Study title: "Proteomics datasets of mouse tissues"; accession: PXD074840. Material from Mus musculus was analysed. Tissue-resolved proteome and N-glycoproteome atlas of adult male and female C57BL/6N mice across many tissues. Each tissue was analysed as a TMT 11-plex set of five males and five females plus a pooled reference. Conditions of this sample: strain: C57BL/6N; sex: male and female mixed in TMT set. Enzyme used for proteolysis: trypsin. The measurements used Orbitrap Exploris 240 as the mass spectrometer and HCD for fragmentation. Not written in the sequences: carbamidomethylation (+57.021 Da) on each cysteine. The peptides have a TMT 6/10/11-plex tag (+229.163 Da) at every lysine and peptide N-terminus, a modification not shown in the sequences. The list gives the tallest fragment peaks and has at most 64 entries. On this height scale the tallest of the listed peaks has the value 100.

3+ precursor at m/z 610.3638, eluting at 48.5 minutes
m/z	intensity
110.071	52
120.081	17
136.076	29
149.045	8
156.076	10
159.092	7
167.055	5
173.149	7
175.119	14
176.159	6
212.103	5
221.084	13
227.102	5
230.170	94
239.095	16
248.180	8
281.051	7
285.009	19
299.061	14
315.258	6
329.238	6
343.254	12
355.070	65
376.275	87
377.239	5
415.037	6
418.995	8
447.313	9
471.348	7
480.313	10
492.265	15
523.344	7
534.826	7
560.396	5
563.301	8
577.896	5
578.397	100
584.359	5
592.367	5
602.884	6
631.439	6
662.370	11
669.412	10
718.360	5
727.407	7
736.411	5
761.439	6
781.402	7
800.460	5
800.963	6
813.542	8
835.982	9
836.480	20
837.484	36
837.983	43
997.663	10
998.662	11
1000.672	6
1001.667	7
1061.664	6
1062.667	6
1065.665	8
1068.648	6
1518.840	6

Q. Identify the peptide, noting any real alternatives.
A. {"FDAVVGYKDK": 0.99}

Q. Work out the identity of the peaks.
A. 230.170 = tag ion | 376.275 = y(1) | 136.076 = imm(Y) | 120.081 = imm(F) | 492.265 = b(2) | 662.370 = b(4) | 669.412 = y(8)²⁺ | 563.301 = b(3) | 534.826 = y(5)²⁺ | 727.407 = b(9)²⁺ | 1068.648 = y(5) | 761.439 = b(5) | 377.239 = b(1) | 584.359 = y(6)²⁺

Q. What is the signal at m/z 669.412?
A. mz=669.412; ion=y(8)²⁺; description=the last 8 residues (AVVGYKDK), charge 2+